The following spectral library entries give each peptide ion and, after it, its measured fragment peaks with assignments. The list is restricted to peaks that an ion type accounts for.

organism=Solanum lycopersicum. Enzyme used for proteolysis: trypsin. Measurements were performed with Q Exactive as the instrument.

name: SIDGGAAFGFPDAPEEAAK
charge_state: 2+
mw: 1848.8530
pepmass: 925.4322
mz: [120.08, 129.10, 173.13, 186.09, 201.12, 227.10, 230.08, 257.12, 289.19, 301.12, 316.15, 356.15, 412.18, 418.23, 427.18, 464.22, 483.22, 510.22, 554.26, 644.32, 715.36, 927.44, 1074.51, 1131.53, 1278.60, 1279.60, 1349.64]
I: [8, 4, 21, 4, 13, 4, 5, 5, 4, 16, 2, 5, 14, 4, 4, 4, 19, 3, 10, 49, 35, 100, 14, 45, 20, 21, 17]
assignment: ["Imm-F", "y(1)-18", "a(2)", "GGA internal", "b(2)", "PE internal", "DGG internal", "GGAA internal", "y(3)", "DGGA internal", "b(3)", "PEE internal", "b(5)-18", "y(4)", "APEE internal", "y(9)^2+", "b(6)-18", "PDAPE internal", "b(7)-18", "y(6)", "y(7)", "y(9)", "y(10)", "y(11)", "y(12)", "y(12) M+1", "y(13)"]
Confidence in the match: confident, 99%

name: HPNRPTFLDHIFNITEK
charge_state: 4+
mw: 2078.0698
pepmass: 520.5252
mz: [110.07, 120.08, 129.10, 130.09, 147.11, 235.12, 258.15, 262.12, 276.16, 375.20, 377.20, 405.87, 443.57, 490.29, 530.77, 531.27, 539.77, 599.30, 604.33, 608.30, 648.01, 648.35, 664.84, 665.35, 713.38, 751.40, 864.49, 1078.53]
I: [100, 15, 12, 9, 11, 2, 6, 6, 2, 2, 8, 5, 2, 3, 10, 7, 36, 7, 5, 22, 2, 4, 2, 2, 4, 15, 2, 12]
assignment: ["Imm-H", "Imm-F", "y(1)-18", "y(1)-17", "y(1)", "b(2)", "y(2)-18", "FN internal", "y(2)", "IFN internal", "y(3)", "b(10)^3+", "b(11)^3+", "y(4)", "b(9)-18^2+", "b(9)-17^2+", "b(9)^2+", "b(10)-18^2+", "y(5)", "b(10)^2+", "y(16)^3+", "y(16)^3+ M+1", "b(11)^2+", "b(11)^2+ M+1", "PNRPTF internal", "y(6)", "y(7)", "b(9)"]
Confidence in the match: confident, 99%